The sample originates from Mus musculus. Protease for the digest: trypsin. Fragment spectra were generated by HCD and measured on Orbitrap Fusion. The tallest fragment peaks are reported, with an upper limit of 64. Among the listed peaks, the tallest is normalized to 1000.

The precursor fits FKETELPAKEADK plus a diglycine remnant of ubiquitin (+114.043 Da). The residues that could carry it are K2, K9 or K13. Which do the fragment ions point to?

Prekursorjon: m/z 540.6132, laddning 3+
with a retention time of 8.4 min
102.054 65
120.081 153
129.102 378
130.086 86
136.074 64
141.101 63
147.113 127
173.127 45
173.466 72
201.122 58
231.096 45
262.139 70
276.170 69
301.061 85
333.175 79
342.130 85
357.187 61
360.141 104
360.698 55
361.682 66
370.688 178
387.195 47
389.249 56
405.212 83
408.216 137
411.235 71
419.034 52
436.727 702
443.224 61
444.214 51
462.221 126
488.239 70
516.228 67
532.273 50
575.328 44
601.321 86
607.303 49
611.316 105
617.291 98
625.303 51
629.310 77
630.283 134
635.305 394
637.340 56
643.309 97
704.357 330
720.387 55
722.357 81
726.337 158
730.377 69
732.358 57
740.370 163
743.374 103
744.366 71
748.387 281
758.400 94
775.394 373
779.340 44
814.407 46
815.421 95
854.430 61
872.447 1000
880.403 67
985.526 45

For y1 at 147.113, y3 at 333.175 and y4 at 462.221, K9 gives a match and placement on K13 gives none. When tested against y7^2 at 436.727, b5 at 635.305 and y7 at 872.447, the placement at K9 holds and the placement at K2 does not. The site turns out to be K9: FKETELPAK(+114.04)EADK.

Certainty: 99%
Fragment matches: y1 147.11 | y2 262.14 | y3 333.18 | y4 462.22 | y5 704.36 | y6 775.39 | y7 872.45 | y7^2 436.73 | y8 985.53 | b2 276.17 | b3 405.21 | b5 635.31 | b6 748.39 | y1-H2O 129.10 | y1-NH3 130.09 | y4-H2O 444.21 | y7-H2O 854.43 | b5-H2O 617.29 | b6-H2O 730.38 | a6 720.39 | int ET 231.10 | int ETE-H2O 342.13 | int ETE 360.14 | int PAK(+114.04) 411.24 | int AK(+114.04)E 443.22 | int PAK(+114.04)EA 611.32 | int PAK(+114.04)EAD 726.34 | E immonium 102.05 | F immonium 120.08